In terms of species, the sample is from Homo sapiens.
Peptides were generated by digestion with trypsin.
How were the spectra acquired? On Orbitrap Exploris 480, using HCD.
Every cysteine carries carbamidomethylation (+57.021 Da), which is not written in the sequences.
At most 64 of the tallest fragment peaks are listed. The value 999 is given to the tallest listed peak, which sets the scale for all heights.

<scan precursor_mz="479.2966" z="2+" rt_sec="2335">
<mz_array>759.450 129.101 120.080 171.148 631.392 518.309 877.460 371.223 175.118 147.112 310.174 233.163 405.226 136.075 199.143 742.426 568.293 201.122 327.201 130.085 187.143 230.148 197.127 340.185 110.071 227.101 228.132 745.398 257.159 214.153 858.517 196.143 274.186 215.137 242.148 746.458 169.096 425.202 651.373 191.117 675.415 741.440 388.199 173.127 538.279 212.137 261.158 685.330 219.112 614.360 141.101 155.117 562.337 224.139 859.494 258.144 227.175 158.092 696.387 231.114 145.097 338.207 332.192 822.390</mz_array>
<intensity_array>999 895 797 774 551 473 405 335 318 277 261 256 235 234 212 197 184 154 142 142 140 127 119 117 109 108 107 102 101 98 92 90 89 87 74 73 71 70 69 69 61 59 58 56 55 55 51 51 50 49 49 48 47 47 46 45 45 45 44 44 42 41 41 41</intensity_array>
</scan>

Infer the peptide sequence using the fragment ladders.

The precursor has m/z 479.2966 and charge 2+, which gives a neutral mass of 956.579 Da.

The y ions, taken from the C-terminus, build up from water plus a proton (19.018):
y1 175.118: +156.100 = R
y2 274.186: +99.068 = V
y3 405.226: +131.040 = M
y4 518.309: +113.083 = L/I
y5 631.392: +113.083 = L/I
y6 759.450: +128.058 = Q
y7 858.517: +99.067 = V
Difference between MH+ and the last y ion: 99.07 = V

b ions: N-terminus first, starting mass one proton (1.007):
b2 199.143: +198.136 = a mass that would fit V + V
b3 327.201: +128.058 = Q

With a calculated mass of 956.584 Da, VVQIIMVR is the matched peptide. The ladders do not distinguish L from I.

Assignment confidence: 0.99
Annotation:
ion	m/z
y1-NH3	158.092
a2	171.148
y1	175.118
b2	199.143
internal QI-CO	214.153
internal II	227.175
internal VQ	228.132
internal MV	231.114
internal QI	242.148
y2-NH3	257.159
y2	274.186
b3-NH3	310.174
b3	327.201
y3-NH3	388.199
y3	405.226
y4	518.309
y5-NH3	614.360
y5	631.392
y6-NH3	742.426
y6	759.450
y7	858.517